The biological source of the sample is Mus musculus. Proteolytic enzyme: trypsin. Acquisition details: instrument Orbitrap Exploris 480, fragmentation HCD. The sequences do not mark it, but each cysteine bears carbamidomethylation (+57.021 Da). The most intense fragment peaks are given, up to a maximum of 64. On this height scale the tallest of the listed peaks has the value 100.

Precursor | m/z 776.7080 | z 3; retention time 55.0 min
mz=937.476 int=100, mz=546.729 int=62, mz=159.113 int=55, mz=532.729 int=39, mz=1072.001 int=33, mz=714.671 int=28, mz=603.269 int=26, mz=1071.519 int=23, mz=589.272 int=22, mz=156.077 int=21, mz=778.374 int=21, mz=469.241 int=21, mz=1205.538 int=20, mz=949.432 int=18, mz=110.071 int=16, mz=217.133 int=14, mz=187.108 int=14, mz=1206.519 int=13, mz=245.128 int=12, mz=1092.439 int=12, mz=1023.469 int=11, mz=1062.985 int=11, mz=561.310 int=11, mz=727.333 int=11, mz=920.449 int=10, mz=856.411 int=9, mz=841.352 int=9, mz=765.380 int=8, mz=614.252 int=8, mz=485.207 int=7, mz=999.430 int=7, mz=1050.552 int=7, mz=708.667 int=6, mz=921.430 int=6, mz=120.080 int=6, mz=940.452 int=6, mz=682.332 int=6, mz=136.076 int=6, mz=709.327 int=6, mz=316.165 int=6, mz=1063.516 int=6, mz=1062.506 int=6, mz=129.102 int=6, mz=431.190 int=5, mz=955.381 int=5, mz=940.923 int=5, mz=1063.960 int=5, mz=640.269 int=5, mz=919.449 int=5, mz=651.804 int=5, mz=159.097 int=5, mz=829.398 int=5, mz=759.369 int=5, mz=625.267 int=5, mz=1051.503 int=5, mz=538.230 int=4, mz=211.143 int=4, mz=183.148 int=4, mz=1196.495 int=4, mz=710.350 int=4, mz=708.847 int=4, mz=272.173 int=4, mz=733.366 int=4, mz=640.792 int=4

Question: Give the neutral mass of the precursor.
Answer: The expression (m/z − 1.00728) × 3 evaluates to 2327.102 Da.

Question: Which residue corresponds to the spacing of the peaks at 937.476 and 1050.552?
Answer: Difference 113.076, in line with leucine or isoleucine (L/I) (residue mass 113.084).

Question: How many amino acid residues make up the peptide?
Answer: 21 residues long.

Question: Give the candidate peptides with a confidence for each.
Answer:
  SVPFADGHTDNHLPLLENNTH, confident, 99%

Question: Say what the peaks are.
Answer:
110.071 → imm. H
120.080 → imm. F
156.077 → y1
159.113 → a2
183.148 → internal LP-CO
187.108 → b2
211.143 → internal LP
217.133 → internal PF-CO
245.128 → internal PF
316.165 → internal PFA
431.190 → internal PFAD
469.241 → y8²⁺
485.207 → y4
614.252 → y5
708.847 → y12²⁺
709.327 → y6-H2O
714.671 → y19³⁺
727.333 → y6
759.369 → y13²⁺
856.411 → y15²⁺
919.449 → y8-H2O
920.449 → y8-NH3
937.476 → y8
940.452 → y17-H2O²⁺
940.923 → y17-NH3²⁺
949.432 → y17²⁺
1050.552 → y9
1062.506 → y19-H2O²⁺
1062.985 → y19-NH3²⁺
1071.519 → y19²⁺